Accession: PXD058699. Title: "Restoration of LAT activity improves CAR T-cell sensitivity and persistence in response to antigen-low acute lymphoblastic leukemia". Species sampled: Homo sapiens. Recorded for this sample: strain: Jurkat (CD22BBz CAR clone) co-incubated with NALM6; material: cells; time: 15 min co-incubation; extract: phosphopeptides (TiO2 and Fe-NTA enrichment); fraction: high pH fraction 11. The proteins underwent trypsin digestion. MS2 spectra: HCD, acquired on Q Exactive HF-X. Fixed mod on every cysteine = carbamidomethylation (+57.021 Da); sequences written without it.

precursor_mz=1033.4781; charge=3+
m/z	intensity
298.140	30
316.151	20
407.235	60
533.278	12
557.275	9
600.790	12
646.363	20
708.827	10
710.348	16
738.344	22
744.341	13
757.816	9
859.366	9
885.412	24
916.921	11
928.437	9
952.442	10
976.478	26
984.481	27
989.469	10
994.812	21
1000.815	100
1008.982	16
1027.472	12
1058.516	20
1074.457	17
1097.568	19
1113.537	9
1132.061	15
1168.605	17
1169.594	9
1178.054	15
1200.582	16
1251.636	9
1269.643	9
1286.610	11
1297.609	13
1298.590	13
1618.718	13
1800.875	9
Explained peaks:
1000.815,parent-H3PO4+++
407.235,y3
298.140,b3-H2O
984.481,b9
976.478,y9-H3PO4
885.412,b8
738.344,b7
646.363,y6-H3PO4
316.151,b3
1058.516,y20-H3PO4++
1097.568,b10
1074.457,y9
1168.605,b11
710.348,a7
1008.982,y19-H3PO4++
1200.582,y11-H3PO4
1178.054,b22++
1132.061,y21-H3PO4++
744.341,y6
1297.609,b25-H3PO4++
1618.718,y15-H3PO4
600.790,y11-H3PO4++
533.278,y5-H3PO4
1027.472,parent-H2O+++
916.921,y17-H3PO4++
1286.610,y24-H3PO4++
952.442,y18-H3PO4++
708.827,y13-H3PO4++
557.275,y10-H3PO4++
1251.636,b12-H2O
1269.643,b12
859.366,y7
757.816,y13++
1800.875,b17
1113.537,y10-H3PO4
Top candidate: DSLLDGHFVLATLSDTDSHSQDLGS[Phospho]PER[Label:13C(6)]
Confidence in the match: 99%
Also possible: none close
Error: +4.9 ppm
Matched intensity: 91%
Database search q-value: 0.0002
From protein: Cell cycle checkpoint control protein RAD9A (RAD9A, Q99638)
Protein positions: 253-280
Taxon: Homo sapiens
Order not fixed by the main ion series: D1-L3, L4-H7, L13-D15, T16-D17, S18-H19, S20-Q21, L23-S25, P26-R28